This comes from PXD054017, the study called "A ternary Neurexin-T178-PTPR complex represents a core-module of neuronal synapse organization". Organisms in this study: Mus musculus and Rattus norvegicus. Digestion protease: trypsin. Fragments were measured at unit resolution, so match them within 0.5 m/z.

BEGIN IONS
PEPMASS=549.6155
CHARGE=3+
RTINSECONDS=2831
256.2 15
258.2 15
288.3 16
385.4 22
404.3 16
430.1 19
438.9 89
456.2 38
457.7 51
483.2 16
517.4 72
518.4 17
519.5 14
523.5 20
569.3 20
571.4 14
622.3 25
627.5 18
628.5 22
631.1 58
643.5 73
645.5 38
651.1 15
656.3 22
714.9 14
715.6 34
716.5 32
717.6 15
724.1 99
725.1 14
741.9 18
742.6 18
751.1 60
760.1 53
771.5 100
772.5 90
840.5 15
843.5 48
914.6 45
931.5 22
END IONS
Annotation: {"404.3": "y3 +KEK", "517.4": "y4 +L", "645.5": "y5 +Q", "438.9": "y7++ +C[Carbamidomethyl]A", "631.1": "y10++ +RLD", "724.1": "y11++ +W", "483.2": "y11+++", "771.5": "b6", "931.5": "b7 +C[Carbamidomethyl]", "622.3": "b10++ +AQL", "751.1": "b12++ +KE", "258.2": "y2-H2O", "627.5": "y5-H2O", "714.9": "y11-H2O++", "741.9": "b12-H2O++", "518.4": "y4 isotope"}
Proposed peptides:
1) [Formyl]-TAWRLDC[Carbamidomethyl]AQLKEK | 80%
2) none of these | 20%
Neutral mass: 1645.825 Da